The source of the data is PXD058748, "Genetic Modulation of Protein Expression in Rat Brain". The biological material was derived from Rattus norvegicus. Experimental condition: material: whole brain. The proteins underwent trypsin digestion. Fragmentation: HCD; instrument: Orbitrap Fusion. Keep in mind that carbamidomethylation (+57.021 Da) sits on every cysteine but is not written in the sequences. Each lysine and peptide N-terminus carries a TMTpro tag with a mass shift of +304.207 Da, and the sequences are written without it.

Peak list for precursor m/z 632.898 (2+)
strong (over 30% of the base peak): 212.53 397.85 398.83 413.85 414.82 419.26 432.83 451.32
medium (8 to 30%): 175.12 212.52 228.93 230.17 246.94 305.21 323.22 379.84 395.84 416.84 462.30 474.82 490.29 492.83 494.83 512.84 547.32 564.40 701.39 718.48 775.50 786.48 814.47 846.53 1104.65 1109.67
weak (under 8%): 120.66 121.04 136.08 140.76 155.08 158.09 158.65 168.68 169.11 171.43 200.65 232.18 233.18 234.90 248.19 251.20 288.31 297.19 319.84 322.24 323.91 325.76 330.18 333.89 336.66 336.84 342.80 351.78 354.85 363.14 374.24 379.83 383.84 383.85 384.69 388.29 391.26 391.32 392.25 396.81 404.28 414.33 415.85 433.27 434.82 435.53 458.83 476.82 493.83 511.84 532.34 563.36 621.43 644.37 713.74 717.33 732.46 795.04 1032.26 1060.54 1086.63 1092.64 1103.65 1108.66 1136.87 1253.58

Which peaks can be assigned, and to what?
y1 +K 451.32; y2 +I 564.40; y3 +G 621.43; y4 +P 718.48; y5 +G 775.50; y6 +A 846.53; b1 +N 419.26; b2 +A 490.29; b3 +G 547.32; b4 +P 644.37; b5 +G 701.39; b6 +I 814.47; a1 391.26; a2 462.30; a6 786.48; intact tag 305.21

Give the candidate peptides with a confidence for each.
NAGPGIK
Confidence in the match: 98%